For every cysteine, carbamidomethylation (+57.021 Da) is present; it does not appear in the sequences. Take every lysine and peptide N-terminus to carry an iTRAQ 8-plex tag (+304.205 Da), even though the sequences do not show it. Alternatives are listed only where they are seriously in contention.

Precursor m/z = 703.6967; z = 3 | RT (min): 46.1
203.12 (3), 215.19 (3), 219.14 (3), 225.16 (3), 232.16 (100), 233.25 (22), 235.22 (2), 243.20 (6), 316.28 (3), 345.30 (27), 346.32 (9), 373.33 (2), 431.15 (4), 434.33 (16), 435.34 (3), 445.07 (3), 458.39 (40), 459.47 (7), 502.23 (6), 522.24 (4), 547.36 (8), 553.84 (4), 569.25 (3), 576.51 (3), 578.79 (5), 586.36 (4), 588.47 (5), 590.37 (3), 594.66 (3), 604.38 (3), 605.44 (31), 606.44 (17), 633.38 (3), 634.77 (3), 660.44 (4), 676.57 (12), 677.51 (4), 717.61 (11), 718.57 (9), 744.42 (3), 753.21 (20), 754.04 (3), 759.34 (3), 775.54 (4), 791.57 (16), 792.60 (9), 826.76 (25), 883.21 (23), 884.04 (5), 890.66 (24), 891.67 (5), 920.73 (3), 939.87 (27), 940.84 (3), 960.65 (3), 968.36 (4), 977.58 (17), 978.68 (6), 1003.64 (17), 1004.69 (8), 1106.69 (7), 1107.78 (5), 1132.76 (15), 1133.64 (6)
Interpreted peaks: 232.16 y2 +GR; 345.30 y3 +L; 458.39 y4 +L; 605.44 y5 +F; 676.57 y6 +A; 791.57 y7 +D; 920.73 y8 +E; 977.58 y9 +G; 1106.69 y10 +E; 553.84 y10^2+; 434.33 b1 +E; 547.36 b2 +L; 604.38 b3 +G; 775.54 b5 +NG; 890.66 b6 +D; 1003.64 b7 +I; 1132.76 b8 +E; 717.61 b11^2+ +GED; 753.21 b12^2+ +A; 826.76 b13^2+ +F; 883.21 b14^2+ +L; 939.87 b15^2+ +L; 215.19 y2-17; 588.47 y5-17; 576.51 a3; 435.34 b1 iso1; 459.47 y4 iso1; 677.51 y6 iso1; 792.60 y7 iso1; 891.67 b6 iso1; 978.68 y9 iso1; 1004.69 b7 iso1; 1107.78 y10 iso1; 1133.64 b8 iso1
Candidate sequences:
- ELGNGDIEGEDAFLLGR (prob. 0.99)
Modified residues: only the fixed ones
Elemental formula: C84[13C]7H145N24[15N]O32
Calculated monoisotopic mass: 2108.0693 Da
Explained intensity: 78%
Bonds covered: 14 of 16
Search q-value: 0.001
Source protein: Leucine zipper protein 1 (Luzp1, Q9ESV1)
Residues: 353-369
Precursor neutral mass: 2108.068 Da
Order taken from the database: N4-G5, G16-R17

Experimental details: The sample under study is from Rattus rattus. Digestion was done with trypsin. The spectra come from LTQ Orbitrap Velos, and fragmentation was by CID. MS2 resolution: low (0.5 m/z tolerance).